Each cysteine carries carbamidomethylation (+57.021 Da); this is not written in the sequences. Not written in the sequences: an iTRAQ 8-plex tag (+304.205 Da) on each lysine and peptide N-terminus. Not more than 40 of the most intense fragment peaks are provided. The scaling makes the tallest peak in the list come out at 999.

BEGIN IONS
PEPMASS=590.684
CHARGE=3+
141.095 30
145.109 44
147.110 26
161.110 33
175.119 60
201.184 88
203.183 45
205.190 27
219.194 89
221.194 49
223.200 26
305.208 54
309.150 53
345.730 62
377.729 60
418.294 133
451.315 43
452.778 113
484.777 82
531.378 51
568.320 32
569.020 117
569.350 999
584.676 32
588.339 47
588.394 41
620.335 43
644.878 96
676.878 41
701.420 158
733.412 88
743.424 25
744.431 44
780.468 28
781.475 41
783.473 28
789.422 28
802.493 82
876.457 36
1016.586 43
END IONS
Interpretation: LLGVDVDKM[Oxidation]R
Estimated probability: 99%
PTMs: oxidation on M9; Molecular formula: C63[13C]14H136N20[15N]2O22S; Bonds covered: 6 of 9; From protein: Myosin D (C6JVY6); Location: 402-411; Precursor neutral mass: 1769.030 Da
Fragment assignments: [(175.119, "y1 +R"), (377.729, "y3 2+ +KM[Oxidation]"), (484.777, "y5 2+ +VD"), (620.335, "y8 2+ +GVD"), (676.878, "y9 2+ +L"), (418.294, "b1 +L"), (531.378, "b2 +L"), (588.394, "b3 +G"), (802.493, "b5 +VD"), (1016.586, "b7 +VD"), (345.730, "y3-CH4SO 2+"), (452.778, "y5-CH4SO 2+"), (588.339, "y8-CH4SO 2+"), (644.878, "y9-CH4SO 2+"), (569.350, "precursor-CH4SO 3+"), (584.676, "precursor-H2O 3+")]

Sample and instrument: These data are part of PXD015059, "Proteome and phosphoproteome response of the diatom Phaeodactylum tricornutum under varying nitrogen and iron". Sample from Phaeodactylum tricornutum. Digestion was done with trypsin. MS/MS acquired on LTQ Orbitrap Velos.